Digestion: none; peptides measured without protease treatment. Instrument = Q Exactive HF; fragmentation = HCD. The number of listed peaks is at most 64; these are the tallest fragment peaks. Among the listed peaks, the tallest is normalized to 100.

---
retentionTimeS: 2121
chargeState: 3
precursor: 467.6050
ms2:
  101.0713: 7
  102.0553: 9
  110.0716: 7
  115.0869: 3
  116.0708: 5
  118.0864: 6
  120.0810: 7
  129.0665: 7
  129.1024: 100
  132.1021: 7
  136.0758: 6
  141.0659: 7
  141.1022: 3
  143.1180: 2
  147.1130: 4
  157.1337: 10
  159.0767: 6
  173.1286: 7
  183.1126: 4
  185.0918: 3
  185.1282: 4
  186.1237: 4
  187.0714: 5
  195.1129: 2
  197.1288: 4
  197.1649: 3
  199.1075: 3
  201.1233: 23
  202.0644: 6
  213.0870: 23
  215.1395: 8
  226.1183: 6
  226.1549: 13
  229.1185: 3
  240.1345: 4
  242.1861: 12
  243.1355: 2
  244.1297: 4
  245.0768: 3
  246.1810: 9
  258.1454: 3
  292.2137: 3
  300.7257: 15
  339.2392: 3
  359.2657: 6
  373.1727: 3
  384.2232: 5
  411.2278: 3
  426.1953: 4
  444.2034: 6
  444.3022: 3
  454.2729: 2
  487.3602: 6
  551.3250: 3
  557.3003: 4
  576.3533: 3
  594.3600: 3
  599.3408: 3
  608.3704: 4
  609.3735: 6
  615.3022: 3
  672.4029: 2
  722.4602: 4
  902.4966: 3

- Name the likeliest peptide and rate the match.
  {"ADKEIEDLKIKV": 0.99}

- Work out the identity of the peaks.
  102.0553 is imm(E) | 118.0864 is y1 | 159.0767 is a2 | 187.0714 is b2 | 246.1810 is y2 | 292.2137 is y5-NH3++ | 300.7257 is y5++ | 359.2657 is y3 | 426.1953 is b4-H2O | 487.3602 is y4

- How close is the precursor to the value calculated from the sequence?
  That is an error of +0.7 ppm, since the calculated m/z is 467.6047.

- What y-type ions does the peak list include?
  y1, y2, y3, y4 and y5.

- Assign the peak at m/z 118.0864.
  You are looking at y1 at m/z 118.0864, which corresponds to the last residue (V), charge 1+.